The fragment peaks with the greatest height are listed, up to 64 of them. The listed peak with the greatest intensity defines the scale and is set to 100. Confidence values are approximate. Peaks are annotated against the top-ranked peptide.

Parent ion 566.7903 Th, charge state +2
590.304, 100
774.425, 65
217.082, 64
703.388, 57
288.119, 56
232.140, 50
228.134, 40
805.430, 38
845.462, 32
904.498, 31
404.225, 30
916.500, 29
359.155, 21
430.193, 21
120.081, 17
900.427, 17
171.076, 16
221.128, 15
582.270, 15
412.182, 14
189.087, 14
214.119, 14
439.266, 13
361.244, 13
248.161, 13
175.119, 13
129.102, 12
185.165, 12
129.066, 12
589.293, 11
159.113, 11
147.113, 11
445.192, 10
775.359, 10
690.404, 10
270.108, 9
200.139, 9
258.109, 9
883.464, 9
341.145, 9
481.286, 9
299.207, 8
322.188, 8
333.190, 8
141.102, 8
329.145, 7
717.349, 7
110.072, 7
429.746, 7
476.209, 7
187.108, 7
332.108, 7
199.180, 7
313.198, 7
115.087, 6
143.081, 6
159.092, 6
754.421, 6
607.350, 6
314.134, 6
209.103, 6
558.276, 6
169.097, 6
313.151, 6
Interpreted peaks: {"AA-CO internal": 115.09, "AA internal": 143.08, "imm(W)": 159.09, "y1": 175.12, "a2": 189.09, "AAA internal": 214.12, "b2": 217.08, "y2": 232.14, "DAA internal": 258.11, "b3-H2O": 270.11, "b3": 288.12, "DAAA internal": 329.15, "y3": 333.19, "b4-H2O": 341.15, "b4": 359.16, "y4": 404.23, "b5-H2O": 412.18, "b5": 430.19, "parent-NH3²⁺": 558.28, "y5": 590.30, "y6": 703.39, "y7": 774.43, "y8": 845.46, "y9": 916.50}
Top hit: TDAAAIWATGR
ID confidence: 99%
Modified residues: none | Elemental formula: C49H77N15O16 | Calculated monoisotopic mass: 1131.5673 Da | Precursor mass error: -1.1 ppm | Backbone bonds with an ion: 9 of 10 | Observed mass: 1131.566 Da
Likely interfering peptide: GGIVDDTIITK (2+, m/z 566.32): y1 147.11, b3 228.13, y2 248.16, y3 361.24, y6 690.40, y7 805.43, y8 904.50

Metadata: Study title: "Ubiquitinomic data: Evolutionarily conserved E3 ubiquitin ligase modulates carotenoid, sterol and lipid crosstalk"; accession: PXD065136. Sample: Phaffia rhodozyma. Experimental condition: strain: CBS 6938; material: cells; time: 12 h culture; extract: K-ε-GG ubiquitin remnant peptide enrichment. The peptides come from proteins digested with trypsin. Acquisition: HCD on Q Exactive HF-X.